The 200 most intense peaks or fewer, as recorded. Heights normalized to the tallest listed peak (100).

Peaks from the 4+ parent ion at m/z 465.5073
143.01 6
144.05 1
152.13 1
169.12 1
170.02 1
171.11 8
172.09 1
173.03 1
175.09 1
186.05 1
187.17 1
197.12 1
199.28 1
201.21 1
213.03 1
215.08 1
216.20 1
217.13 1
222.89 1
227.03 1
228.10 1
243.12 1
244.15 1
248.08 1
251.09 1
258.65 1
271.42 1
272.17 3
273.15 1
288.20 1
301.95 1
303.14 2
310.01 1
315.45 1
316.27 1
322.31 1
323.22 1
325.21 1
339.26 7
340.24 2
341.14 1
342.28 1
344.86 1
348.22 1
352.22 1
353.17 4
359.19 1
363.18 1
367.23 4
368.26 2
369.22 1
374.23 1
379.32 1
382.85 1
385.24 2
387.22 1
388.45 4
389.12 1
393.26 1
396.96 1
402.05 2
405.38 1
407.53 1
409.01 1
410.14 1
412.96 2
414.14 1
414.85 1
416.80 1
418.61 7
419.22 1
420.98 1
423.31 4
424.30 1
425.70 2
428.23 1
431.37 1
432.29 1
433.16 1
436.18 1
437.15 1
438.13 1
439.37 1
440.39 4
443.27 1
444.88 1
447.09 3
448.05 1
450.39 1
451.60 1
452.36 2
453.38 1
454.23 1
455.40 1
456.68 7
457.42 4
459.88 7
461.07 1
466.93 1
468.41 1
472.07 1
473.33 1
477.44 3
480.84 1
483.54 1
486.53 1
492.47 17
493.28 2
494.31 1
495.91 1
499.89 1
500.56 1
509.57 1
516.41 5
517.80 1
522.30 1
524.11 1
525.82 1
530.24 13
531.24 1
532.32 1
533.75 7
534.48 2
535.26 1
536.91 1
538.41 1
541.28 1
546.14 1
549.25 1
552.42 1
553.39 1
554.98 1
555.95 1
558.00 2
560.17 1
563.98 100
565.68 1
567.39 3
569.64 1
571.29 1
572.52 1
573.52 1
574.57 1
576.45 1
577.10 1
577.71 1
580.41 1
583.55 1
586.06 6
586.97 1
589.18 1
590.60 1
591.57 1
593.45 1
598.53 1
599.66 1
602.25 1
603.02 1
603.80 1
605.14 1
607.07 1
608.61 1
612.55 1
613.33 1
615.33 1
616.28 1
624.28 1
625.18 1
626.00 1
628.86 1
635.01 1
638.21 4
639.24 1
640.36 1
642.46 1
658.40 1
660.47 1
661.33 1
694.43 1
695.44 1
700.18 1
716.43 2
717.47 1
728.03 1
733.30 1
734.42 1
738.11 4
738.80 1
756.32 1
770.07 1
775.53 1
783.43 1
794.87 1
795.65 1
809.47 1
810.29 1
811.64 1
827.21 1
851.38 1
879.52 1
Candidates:
1) GITISIAHIEYQTEKR: 99%
Modified residues: none
Chemical formula: C82H135N23O26
Calculated mass: 1857.9949 Da
Precursor mass error: +2.8 ppm
Share of listed intensity explained: 46%
Bonds covered: 6 of 15
Order taken from the database: G1-I2, S5-H8, Y11-R16
Explained peaks:
b2: 171.11
b3: 272.17
b4-H2O: 367.23
y6++: 412.96
y7++: 477.44
y12+++: 492.47
y13+++: 530.24
y8++: 533.75
y14+++: 563.98
b6-H2O: 567.39
y12++: 738.11

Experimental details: This sample is of Cutibacterium granulosum DSM 20700 origin. The enzyme used for digestion was trypsin. Instrument and fragmentation method: Orbitrap Fusion Lumos, CID. Low-resolution MS/MS; allow 0.5 m/z on fragment masses.